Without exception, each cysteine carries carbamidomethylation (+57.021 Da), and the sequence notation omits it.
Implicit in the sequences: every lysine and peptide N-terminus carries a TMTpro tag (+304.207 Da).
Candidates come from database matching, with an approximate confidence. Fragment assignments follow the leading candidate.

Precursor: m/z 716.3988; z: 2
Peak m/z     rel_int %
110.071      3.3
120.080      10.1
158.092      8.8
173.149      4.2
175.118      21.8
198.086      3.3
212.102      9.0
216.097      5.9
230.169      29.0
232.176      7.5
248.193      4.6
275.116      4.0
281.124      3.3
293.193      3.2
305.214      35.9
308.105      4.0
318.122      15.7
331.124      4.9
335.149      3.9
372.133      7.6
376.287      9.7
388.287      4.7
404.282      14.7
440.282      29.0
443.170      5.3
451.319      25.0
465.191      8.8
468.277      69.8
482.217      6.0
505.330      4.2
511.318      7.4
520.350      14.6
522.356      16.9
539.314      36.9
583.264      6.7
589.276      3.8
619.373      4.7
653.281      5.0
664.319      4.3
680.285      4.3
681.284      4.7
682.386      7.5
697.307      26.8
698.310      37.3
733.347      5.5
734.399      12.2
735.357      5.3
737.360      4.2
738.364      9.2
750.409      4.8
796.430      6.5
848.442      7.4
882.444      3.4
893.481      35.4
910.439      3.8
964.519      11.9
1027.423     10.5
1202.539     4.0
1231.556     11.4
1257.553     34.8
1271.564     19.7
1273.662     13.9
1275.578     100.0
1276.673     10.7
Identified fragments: 451.319: y1 +K, 522.356: y2 +A, 682.386: y3 +C, 796.430: y4 +N, 893.481: y5 +P, 964.519: y6 +A, 468.277: b1 +Y, 539.314: b2 +A, 750.409: b4 +PN, 910.439: b5 +C, 505.330: y2-17, 440.282: a1, 511.318: a2, 882.444: a5, 372.133: internal PNC, 443.170: internal APNC, 305.214: whole tag
Plausible peptides:
* YAPNCAK: 99%
Formula: C51[13C]14H104N12[15N]4O17S; Mass error: -0.5 ppm; Intensity explained: 36%; Cleavages seen: 6 of 6; Protein match: PDZ and LIM domain protein 7 (Pdlim7, Q3TJD7); Species: Mus musculus; Order not shown by the fragments: none
Probable second peptide in the scan: VTNDNTFCR, charge 2, m/z 715.85; its peaks: 175.118: y1, 335.149: y2, 482.217: y3, 583.264: y4, 619.373: b3, 697.307: y5, 734.399: b4, 848.442: b5, 1027.423: y8

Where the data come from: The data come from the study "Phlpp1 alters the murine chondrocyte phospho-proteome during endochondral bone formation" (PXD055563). Organism of origin: Mus musculus. Sample details: material: chondrocytes; extract: total protein (unenriched); fraction: 10. Protease used: trypsin. Acquisition was done on Orbitrap Fusion Lumos.